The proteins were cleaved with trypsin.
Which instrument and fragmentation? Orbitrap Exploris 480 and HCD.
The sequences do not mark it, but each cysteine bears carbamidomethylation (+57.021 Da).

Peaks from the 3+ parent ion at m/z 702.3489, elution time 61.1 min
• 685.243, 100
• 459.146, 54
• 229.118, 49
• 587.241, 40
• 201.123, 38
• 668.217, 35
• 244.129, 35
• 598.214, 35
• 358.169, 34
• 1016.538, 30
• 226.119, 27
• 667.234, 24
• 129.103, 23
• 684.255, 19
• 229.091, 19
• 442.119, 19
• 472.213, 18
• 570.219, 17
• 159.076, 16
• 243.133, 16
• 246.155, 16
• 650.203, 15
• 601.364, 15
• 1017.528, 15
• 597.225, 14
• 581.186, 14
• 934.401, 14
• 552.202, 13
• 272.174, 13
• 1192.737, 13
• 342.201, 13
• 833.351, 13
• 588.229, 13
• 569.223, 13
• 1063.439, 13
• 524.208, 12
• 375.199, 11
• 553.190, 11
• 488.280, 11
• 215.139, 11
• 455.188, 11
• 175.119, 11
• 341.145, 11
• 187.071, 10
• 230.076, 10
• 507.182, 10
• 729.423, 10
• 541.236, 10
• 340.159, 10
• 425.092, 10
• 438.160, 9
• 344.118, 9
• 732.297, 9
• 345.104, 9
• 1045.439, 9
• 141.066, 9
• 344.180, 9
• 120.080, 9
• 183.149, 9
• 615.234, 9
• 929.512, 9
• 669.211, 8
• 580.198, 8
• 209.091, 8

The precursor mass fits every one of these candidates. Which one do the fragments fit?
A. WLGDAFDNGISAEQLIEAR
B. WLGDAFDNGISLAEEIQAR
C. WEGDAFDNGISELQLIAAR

A

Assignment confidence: secure
What each peak is:
- 175.119: y1
- 246.155: y2
- 375.199: y3
- 488.280: y4
- 601.364: y5
- 729.423: y6
- 929.512: y8
- 1016.538: y9
- 472.213: b4
- 358.169: y3-NH3
- 272.174: a2
- 120.080: F immonium